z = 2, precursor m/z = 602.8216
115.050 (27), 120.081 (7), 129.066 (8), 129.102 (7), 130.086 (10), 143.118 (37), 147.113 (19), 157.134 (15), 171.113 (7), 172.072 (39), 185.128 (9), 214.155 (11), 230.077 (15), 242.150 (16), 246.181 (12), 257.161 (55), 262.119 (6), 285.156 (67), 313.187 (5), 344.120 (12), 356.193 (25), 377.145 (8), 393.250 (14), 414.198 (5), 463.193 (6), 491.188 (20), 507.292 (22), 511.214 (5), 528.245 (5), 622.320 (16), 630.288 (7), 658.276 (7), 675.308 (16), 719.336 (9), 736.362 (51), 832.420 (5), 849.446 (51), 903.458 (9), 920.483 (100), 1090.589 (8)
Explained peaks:
- 115.050: b1
- 120.081: immonium F
- 129.102: y1-H2O
- 130.086: y1-NH3
- 143.118: int. GI-CO
- 147.113: y1
- 157.134: int. IA-CO
- 171.113: int. GI
- 172.072: b2
- 185.128: int. IA
- 230.077: int. ND
- 242.150: int. GIA
- 246.181: y2
- 257.161: a3
- 262.119: int. NF
- 285.156: b3
- 344.120: int. NDN
- 356.193: b4
- 377.145: int. DNF
- 393.250: y3
- 414.198: int. ALND
- 491.188: int. NDNF
- 507.292: y4
- 622.320: y5
- 719.336: y6-NH3
- 736.362: y6
- 832.420: y7-NH3
- 849.446: y7
- 903.458: y8-NH3
- 920.483: y8
- 1090.589: y10
Peptide call: (carb)-AGIALNDNFVK
Reliability: 90%
Modified residues: carbamylation on the N-terminus
Calculated mass: 1203.6248 Da
Precursor error: +3.2 ppm
Explained intensity: 91%
Bond coverage: 10 of 10
Neutral mass: 1203.629 Da

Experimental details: Protein cleavage by trypsin. Peptides were fragmented with HCD.